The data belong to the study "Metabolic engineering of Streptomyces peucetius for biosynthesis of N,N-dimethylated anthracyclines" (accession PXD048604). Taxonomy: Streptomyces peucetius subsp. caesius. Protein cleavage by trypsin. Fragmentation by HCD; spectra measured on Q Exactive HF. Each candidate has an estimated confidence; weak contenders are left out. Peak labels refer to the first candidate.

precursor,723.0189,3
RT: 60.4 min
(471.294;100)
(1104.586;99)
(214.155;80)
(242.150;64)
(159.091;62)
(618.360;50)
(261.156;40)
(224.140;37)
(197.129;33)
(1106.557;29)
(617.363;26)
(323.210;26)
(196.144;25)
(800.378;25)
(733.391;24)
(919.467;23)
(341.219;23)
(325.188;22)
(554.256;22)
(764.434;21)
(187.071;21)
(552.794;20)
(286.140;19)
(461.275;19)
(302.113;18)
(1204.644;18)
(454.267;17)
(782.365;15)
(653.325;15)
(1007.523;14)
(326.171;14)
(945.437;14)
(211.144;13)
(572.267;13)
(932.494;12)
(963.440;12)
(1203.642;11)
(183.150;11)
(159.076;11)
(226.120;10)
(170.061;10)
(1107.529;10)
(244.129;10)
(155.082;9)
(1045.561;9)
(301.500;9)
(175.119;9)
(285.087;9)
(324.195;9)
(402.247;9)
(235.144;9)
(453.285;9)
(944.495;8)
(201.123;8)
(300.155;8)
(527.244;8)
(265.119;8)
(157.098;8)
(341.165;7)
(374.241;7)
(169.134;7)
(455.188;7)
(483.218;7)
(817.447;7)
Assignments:
* 261.16 = y2 +NK
* 374.24 = y3 +L
* 471.29 = y4 +P
* 618.36 = y5 +F
* 733.39 = y6 +D
* 919.47 = y7 +W
* 157.10 = b2 +VG
* 572.27 = b7
* 800.38 = b9 +VE
* 963.44 = b10 +Y
* 244.13 = y2-17
* 453.29 = y4-18
* 454.27 = y4-17
* 483.22 = b6-18
* 554.26 = b7-18
* 653.33 = b8-18
* 782.37 = b9-18
* 945.44 = b10-18
* 286.14 = int(VGE)
* 300.16 = int(EAV)
* 325.19 = int(PLN)
* 159.09 = W immonium
First choice: VGTGGEAVEYVGEWDFPLNK
Match confidence: very strong
Modified residues: none | Chemical formula: C99H143N23O32 | Monoisotopic mass: 2166.0269 Da | Explained intensity: 39% | Bond coverage: 10 of 19 | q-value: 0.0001 | Protein: Aminoacyltransferase (OGH68_18515, A0ABY6I980) | Protein's organism: Streptomyces peucetius | Measured neutral mass: 2166.035 Da